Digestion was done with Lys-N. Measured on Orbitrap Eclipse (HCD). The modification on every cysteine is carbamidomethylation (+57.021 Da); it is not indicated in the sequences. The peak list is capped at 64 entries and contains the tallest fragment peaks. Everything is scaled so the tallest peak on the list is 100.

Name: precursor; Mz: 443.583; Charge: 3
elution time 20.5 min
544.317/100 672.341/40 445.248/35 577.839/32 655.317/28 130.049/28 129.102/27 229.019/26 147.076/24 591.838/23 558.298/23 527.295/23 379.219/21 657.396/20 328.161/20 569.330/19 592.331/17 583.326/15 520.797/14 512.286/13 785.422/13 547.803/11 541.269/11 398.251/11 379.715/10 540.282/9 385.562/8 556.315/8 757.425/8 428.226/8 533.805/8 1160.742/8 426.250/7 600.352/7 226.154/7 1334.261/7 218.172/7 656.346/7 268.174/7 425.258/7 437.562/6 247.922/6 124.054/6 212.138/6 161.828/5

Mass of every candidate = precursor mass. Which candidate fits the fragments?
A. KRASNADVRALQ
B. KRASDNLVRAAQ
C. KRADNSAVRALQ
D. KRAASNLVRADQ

KRASDNLVRAAQ (B). Matched ions (b and y): 2 for A, 10 for B, 4 for C and 2 for D.

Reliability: 0.99
Peaks accounted for: 544.317: y5; 672.341: b6; 445.248: y4; 655.317: b6-NH3; 130.049: y1-NH3; 147.076: y1; 591.838: b11(2+); 558.298: b5; 527.295: y5-NH3; 657.396: y6; 328.161: b6-NH3(2+); 583.326: b11-NH3(2+); 520.797: b9(2+); 512.286: b9-NH3(2+); 785.422: b7; 547.803: b10-NH3(2+); 541.269: b5-NH3; 398.251: VRAA internal; 540.282: b5-H2O; 556.315: b10(2+); 757.425: a7; 428.226: y4-NH3; 426.250: b4-NH3; 268.174: b2-NH3; 425.258: b4-H2O